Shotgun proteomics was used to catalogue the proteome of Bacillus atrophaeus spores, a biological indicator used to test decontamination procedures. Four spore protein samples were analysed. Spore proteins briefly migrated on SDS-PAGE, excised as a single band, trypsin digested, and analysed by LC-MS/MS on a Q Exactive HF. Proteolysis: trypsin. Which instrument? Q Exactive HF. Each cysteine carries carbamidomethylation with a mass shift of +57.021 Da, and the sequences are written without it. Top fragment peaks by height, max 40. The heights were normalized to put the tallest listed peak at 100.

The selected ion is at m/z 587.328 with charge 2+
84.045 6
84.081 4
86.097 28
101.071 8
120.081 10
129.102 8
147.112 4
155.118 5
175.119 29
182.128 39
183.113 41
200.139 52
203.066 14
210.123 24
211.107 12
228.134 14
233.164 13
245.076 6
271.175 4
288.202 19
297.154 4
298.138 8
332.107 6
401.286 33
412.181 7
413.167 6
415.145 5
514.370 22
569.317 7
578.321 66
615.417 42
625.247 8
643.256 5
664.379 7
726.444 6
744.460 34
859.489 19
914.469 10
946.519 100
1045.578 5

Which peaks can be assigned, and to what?
175.119: y1
288.202: y2
401.286: y3
514.370: y4
615.417: y5
744.460: y6
859.489: y7
946.519: y8
1045.578: y9
228.134: b2
271.175: y2-17
726.444: y6-18
210.123: b2-18
211.107: b2-17
297.154: b3-18
298.138: b3-17
412.181: b4-18
413.167: b4-17
643.256: b6-17
101.071: a1
200.139: a2
578.321: precursor-18(2+)
203.066: internal SD
245.076: internal DE
332.107: internal SDE
84.045: Imm-E-18
86.097: Imm-L/I

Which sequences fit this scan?
QVSDETIIIR (99%)

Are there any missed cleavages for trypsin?
Zero.